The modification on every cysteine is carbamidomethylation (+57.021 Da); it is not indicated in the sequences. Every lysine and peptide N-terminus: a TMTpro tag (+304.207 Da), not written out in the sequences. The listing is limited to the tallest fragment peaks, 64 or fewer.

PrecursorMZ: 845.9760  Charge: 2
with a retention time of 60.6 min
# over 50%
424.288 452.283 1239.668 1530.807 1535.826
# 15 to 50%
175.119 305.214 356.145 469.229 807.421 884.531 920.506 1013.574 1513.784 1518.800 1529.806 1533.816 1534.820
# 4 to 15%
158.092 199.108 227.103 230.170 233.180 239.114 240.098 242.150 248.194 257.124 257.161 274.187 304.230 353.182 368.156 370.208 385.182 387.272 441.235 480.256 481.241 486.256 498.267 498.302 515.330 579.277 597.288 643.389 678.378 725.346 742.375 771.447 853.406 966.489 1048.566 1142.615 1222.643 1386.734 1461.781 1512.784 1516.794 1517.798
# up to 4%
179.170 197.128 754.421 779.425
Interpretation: FPEEIQQQIVR
Confidence in the match: very high
Could also be: none close
Formula: C70[13C]7H124N18[15N]2O22; Theoretical neutral mass: 1689.9375 Da; Share of listed intensity explained: 63%; Bonds covered: 10 of 10; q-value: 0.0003; Taxon: Rattus norvegicus; Observed mass: 1689.937 Da; Residues whose order the peaks leave open: none
Peaks accounted for: 175.12 y1, 274.19 y2, 387.27 y3, 515.33 y4, 643.39 y5, 771.45 y6, 884.53 y7, 1013.57 y8, 1142.62 y9, 1239.67 y10, 452.28 b1, 678.38 b3, 807.42 b4, 920.51 b5, 1048.57 b6, 158.09 y1-NH3, 257.16 y2-NH3, 498.30 y4-NH3, 754.42 y6-NH3, 1222.64 y10-NH3, 424.29 a1, 779.43 a4, 199.11 int(PE-CO), 227.10 int(PE), 242.15 int(IQ), 257.12 int(QQ), 356.15 int(PEE), 370.21 int(IQQ), 385.18 int(QQQ), 469.23 int(PEEI), 498.27 int(IQQQ), 597.29 int(PEEIQ), 725.35 int(PEEIQQ), 305.21 intact tag

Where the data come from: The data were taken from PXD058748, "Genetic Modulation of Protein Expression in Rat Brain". The sample was prepared from Rattus norvegicus. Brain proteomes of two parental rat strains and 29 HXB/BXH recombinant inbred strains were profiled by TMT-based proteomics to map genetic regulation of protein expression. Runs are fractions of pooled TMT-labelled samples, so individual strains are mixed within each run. Experimental condition: material: whole brain. The digesting enzyme was trypsin. Tandem mass spectra were obtained on Orbitrap Fusion by means of HCD fragmentation.